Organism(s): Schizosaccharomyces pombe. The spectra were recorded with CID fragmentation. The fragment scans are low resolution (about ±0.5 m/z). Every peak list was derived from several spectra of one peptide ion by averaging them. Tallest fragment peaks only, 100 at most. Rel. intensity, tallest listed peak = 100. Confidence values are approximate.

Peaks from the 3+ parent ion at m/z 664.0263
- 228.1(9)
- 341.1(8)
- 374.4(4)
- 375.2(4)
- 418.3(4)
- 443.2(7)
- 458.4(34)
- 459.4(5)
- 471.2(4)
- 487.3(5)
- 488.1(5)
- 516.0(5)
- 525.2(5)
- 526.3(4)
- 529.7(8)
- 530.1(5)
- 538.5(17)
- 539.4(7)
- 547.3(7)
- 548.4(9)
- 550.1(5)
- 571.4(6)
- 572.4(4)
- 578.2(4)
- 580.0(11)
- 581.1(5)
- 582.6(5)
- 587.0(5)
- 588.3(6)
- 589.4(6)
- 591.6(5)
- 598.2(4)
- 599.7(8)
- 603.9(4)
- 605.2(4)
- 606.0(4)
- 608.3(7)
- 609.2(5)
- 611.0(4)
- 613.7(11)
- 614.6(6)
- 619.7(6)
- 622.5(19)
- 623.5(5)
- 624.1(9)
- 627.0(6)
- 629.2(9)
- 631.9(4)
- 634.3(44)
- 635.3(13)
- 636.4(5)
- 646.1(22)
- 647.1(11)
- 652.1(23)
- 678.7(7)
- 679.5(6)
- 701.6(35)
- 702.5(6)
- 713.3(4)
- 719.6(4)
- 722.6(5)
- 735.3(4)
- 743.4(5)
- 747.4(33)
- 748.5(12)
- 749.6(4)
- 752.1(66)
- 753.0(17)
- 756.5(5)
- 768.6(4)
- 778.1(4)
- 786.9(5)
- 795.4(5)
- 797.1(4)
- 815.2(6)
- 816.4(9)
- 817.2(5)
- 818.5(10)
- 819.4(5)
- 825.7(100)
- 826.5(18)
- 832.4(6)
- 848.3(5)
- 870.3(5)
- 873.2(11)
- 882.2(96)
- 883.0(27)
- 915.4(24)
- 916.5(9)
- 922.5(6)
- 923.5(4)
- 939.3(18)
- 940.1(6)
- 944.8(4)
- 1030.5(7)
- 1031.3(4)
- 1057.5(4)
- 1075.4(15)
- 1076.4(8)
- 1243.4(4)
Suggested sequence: LNLFTGWKDPALSETGIK, confident, 99%
Mods: none; Calculated monoisotopic mass: 1989.0571 Da; Bonds covered: 14 of 17; Protein: Phosphoglycerate mutase (gpm1, P36623); Location: 23-40
Assigned peaks: y4 (418.3) | y5 (547.3) | y6 (634.3) | y7 (747.4) | y8 (818.5) | y9 (915.4) | y9++ (458.4) | y10 (1030.5) | y11++ (580.0) | y13++ (701.6) | y14++ (752.1) | y15++ (825.7) | y16++ (882.2) | y17++ (939.3) | b2 (228.1) | b3 (341.1) | b5 (589.4) | b6 (646.1) | b7 (832.4) | b9 (1075.4) | b9++ (538.5) | b11++ (622.5) | y15-H2O++ (816.4) | b6-NH3 (629.2) | b9-NH3++ or b9-H2O++ (529.7) | b11-NH3++ or b11-H2O++ (613.7) | y6 isotope (635.3) | b6 isotope (647.1) | y7 isotope (748.5) | y8 isotope (819.4) | y9 isotope (916.5) | y10 isotope (1031.3) | b9 isotope (1076.4)